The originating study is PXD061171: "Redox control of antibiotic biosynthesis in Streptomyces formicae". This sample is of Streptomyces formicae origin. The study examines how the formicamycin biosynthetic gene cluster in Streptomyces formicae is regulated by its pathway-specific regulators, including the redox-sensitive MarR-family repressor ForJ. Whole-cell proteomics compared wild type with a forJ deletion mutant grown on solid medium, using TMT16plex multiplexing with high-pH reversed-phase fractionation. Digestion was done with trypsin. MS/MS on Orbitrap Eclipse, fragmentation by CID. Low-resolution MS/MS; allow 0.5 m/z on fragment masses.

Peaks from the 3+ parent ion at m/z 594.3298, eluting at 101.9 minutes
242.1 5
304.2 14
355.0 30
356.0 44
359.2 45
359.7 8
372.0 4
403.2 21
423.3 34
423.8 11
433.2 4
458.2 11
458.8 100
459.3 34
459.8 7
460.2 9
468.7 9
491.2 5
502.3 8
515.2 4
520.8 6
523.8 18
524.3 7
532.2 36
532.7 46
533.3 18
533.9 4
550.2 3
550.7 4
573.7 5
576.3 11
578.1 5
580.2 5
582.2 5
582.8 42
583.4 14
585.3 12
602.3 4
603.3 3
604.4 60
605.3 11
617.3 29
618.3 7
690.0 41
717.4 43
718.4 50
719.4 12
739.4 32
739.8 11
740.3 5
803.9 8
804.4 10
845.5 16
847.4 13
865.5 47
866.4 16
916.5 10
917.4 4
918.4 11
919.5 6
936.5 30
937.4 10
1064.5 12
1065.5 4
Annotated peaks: 304.2 = y2 +ER | 403.2 = y3 +V | 502.3 = y4 +V | 617.3 = y5 +D | 718.4 = y6 +T | 359.7 = y6++ | 865.5 = y7 +F | 433.2 = y7++ | 936.5 = y8 +A | 468.7 = y8++ | 1064.5 = y9 +Q | 532.7 = y9++ | 491.2 = b2 +[TMTpro]-DA | 604.4 = b3 +L | 717.4 = b4 +I | 845.5 = b5 +Q | 423.3 = b5++ | 916.5 = b6 +A | 458.8 = b6++ | 532.2 = b7++ +F | 582.8 = b8++ +T | 690.0 = b10++ +DV | 739.4 = b11++ +V | 804.4 = b12++ +E | 847.4 = y7-H2O | 918.4 = y8-H2O | 576.3 = a3 | 605.3 = b3 isotope | 618.3 = y5 isotope | 719.4 = y6 isotope | 866.4 = y7 isotope | 917.4 = b6 isotope | 937.4 = y8 isotope | 1065.5 = y9 isotope
Peptide matches:
- [TMTpro]-DALIQAFTDVVER: 0.99
Calculated monoisotopic mass: 1779.9692 Da; Error: -0.9 ppm; Bonds covered: 11 of 12; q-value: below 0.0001; Protein: Siderophore biosynthesis non-ribosomal peptide synthetase modules (KY5_0291, A0A291Q0P4); Organism: Streptomyces formicae; Precursor neutral mass: 1779.968 Da; Residues the ladder does not order: D1-A2